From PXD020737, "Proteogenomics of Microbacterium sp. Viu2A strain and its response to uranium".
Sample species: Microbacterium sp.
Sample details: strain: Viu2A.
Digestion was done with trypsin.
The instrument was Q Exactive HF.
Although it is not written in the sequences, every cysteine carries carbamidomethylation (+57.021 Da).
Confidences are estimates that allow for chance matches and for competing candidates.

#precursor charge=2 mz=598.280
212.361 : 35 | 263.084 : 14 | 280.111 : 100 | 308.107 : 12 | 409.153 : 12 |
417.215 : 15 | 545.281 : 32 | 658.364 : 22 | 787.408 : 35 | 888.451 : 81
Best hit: CFTELQQNR
Probability: 99%
PTMs: only the fixed ones
Molecular formula: C49H78N16O17S
Bonds covered: 4 of 8
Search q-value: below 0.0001
Peak assignments: 280.111 = a2, 308.107 = b2, 409.153 = b3, 545.281 = y4, 658.364 = y5, 787.408 = y6, 888.451 = y7